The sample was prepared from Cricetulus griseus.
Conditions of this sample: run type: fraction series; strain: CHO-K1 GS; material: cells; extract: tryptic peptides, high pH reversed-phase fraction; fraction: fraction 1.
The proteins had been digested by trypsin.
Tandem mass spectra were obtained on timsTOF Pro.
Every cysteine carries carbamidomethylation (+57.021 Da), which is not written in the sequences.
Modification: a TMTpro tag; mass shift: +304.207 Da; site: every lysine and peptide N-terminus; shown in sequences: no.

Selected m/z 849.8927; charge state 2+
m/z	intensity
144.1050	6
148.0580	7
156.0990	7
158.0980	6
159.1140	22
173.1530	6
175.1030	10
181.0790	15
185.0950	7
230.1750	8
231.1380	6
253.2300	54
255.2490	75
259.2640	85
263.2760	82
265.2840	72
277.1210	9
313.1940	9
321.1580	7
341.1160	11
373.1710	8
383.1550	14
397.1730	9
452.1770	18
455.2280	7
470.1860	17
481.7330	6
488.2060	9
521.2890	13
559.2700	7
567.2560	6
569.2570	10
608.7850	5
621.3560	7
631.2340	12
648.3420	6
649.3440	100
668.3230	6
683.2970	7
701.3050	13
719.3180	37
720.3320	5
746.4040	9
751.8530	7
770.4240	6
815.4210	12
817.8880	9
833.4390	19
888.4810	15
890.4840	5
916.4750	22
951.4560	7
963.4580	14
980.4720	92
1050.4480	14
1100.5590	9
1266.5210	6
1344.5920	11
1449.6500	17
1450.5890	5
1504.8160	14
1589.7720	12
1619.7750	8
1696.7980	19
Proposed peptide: TDQPSM(+15.99)PSDTSVN
Reliability: tentative, 60%
Neutral mass: 1697.771 Da
Fragment matches: 719.3180 = y7 | 1050.4480 = y10 | 521.2890 = b2 | 649.3440 = b3 | 746.4040 = b4 | 833.4390 = b5 | 980.4720 = b6 | 701.3050 = y7-H2O | 815.4210 = b5-H2O | 916.4750 = b6-CH4SO | 963.4580 = b6-NH3 | 1100.5590 = b8-CH4SO | 1449.6500 = b11-H2O | 621.3560 = a3